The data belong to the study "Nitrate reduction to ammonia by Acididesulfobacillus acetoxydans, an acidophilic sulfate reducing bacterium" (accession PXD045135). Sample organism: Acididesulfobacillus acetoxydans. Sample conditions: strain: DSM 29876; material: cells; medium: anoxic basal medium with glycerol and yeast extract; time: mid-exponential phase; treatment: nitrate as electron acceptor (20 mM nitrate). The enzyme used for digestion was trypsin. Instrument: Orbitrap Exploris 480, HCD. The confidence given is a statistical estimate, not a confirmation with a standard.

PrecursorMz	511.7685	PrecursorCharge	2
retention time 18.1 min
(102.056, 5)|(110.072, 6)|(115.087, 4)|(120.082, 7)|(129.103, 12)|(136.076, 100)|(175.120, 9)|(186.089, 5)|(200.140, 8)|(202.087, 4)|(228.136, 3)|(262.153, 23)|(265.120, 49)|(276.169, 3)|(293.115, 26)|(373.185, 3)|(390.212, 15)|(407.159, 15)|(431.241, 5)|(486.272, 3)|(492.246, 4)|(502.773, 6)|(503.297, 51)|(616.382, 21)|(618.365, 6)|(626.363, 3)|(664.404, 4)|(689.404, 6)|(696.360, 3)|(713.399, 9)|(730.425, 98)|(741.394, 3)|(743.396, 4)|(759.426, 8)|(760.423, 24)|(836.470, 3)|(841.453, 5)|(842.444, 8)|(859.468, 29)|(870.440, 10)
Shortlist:
  YENILNTR (99%)
Monoisotopic mass: 1021.5193 Da
Precursor mass error: +3.1 ppm
Source protein: Nitrate reductase (DEACI_2562, A0A8S0WZB7)
Residues: 401-408
Protein's organism: Acididesulfobacillus acetoxydans
Stretches of unproven order: none
Peak assignments:
imm. E	102.06
imm. Y	136.08
y1	175.12
NI-CO internal	200.14
NI internal	228.14
a2	265.12
y2	276.17
b2	293.12
y3-NH3	373.19
y3	390.21
b3	407.16
y4-NH3	486.27
y4	503.30
y5	616.38
y6-NH3	713.40
y6	730.43
y7-H2O	841.45
y7-NH3	842.44
y7	859.47